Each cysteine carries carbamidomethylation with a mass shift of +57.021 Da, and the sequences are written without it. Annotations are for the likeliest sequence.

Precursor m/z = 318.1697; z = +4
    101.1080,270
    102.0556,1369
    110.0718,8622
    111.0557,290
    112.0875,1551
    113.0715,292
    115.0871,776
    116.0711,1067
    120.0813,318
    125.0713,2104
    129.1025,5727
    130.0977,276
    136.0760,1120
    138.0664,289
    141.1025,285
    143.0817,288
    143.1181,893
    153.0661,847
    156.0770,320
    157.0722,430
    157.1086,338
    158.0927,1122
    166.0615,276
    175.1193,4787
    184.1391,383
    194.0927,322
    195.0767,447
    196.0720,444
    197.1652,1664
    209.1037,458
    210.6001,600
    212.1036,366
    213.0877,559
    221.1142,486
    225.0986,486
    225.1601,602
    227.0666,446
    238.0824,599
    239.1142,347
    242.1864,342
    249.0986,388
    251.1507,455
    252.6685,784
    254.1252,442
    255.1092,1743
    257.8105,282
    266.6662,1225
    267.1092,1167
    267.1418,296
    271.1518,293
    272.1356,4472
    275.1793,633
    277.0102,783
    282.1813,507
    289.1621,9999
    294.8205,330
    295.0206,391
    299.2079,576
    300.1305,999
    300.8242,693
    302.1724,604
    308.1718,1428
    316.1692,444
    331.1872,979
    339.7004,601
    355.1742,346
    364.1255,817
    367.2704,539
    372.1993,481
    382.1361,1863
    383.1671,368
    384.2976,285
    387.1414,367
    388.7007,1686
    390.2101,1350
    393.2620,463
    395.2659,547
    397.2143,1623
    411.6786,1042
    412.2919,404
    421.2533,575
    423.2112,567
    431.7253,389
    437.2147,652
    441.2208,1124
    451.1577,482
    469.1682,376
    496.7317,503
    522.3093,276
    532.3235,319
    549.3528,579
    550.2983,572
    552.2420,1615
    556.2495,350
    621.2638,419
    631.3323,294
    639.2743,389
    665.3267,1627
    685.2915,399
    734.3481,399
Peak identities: y1 +R = 175.1193 | y2 +N = 289.1621 | y3 +T = 390.2101 | b2 +KL = 242.1864 | b3 +G = 299.2079 | b4 +I = 412.2919 | b5 +H = 549.3528 | b5++ = 275.1793 | b6++ +E = 339.7004 | b7++ +D = 397.2143 | y1-H2O = 157.1086 | y1-NH3 = 158.0927 | y2-H2O = 271.1518 | y2-NH3 = 272.1356 | y3-H2O = 372.1993 | b2-NH3 = 225.1601 | b3-NH3 = 282.1813 | b3-H2O++ = 141.1025 | b4-NH3 = 395.2659 | b5-NH3 = 532.3235 | b5-NH3++ = 266.6662 | b6-NH3++ = 331.1872 | b7-NH3++ = 388.7007 | b8-H2O++ = 431.7253 | a1 = 101.1080 | a4 = 384.2976 | HE-CO internal = 239.1142 | HE-H2O internal = 249.0986 | IH internal = 251.1507 | HE internal = 267.1092 | GIH internal = 308.1718 | HED-H2O internal = 364.1255 | HED internal = 382.1361 | LGIH internal = 421.2533 | GIHE internal = 437.2147 | HEDS internal = 469.1682 | immonium E = 102.0556 | immonium H = 110.0718 | immonium R-NH3 = 112.0875
Interpretation: KLGIHEDSTNR, 99%
Modifications: none | Explained intensity: 56% | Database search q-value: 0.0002 | Neutral mass: 1268.650 Da | Stretches of unproven order: K1-L2

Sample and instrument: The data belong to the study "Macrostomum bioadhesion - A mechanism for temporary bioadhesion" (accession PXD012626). organism=Macrostomum lignano. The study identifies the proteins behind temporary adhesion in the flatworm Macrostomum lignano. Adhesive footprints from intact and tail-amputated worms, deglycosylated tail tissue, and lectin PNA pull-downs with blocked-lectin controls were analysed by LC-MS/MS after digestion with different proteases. Experimental condition: strain: DV1; material: tail tissue; extract: deglycosylated. Protease used: Lys-N. The instrument in this experiment was Q Exactive; ions were fragmented by HCD.